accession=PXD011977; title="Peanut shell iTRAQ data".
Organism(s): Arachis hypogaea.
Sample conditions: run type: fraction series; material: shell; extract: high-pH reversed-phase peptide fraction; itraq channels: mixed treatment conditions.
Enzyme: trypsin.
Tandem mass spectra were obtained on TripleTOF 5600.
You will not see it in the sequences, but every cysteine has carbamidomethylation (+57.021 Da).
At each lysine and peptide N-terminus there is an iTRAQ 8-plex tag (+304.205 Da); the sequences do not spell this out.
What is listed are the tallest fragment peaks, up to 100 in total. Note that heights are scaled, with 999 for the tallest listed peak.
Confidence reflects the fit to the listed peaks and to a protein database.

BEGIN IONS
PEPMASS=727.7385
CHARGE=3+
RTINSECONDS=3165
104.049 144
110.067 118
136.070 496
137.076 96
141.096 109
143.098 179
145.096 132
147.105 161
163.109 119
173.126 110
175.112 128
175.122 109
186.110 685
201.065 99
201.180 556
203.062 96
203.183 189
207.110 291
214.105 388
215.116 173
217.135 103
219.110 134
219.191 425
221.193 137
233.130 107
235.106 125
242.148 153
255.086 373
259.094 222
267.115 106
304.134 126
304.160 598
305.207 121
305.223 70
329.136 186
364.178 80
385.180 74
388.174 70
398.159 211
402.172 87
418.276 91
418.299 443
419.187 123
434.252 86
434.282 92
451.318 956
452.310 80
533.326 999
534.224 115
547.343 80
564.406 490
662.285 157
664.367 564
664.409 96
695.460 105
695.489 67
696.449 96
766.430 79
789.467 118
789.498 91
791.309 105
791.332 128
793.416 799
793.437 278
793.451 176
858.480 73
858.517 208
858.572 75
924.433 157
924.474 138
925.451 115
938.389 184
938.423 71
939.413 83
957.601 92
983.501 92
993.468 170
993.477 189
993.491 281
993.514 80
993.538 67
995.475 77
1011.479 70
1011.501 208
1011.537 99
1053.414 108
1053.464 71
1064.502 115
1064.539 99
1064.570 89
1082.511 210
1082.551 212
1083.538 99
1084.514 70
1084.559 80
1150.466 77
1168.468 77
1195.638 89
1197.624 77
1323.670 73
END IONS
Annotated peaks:
mz,ion
451.318,y1 +K
564.406,y2 +I
858.517,y4 +YM
418.299,b1 +L
533.326,b2 +D
664.367,b3 +M
793.416,b4 +E
924.433,b5 +M
1011.479,b6 +S
1082.511,b7 +A
1323.670,b9 +LQ
993.468,b6-18
1064.502,b7-18
Plausible peptides:
1. LDMEMSALQYMIK, confident
Chemical formula: C82[13C]14H161N21[15N]2O27S3
Mass error: +19.8 ppm
Bonds covered: 10 of 12
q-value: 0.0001
Protein match: ABC transporter domain-containing protein (Ahy_A08g039361, A0A445BWK1)
Protein's organism: Arachis hypogaea
Order taken from the database: L8-Q9, Y10-M11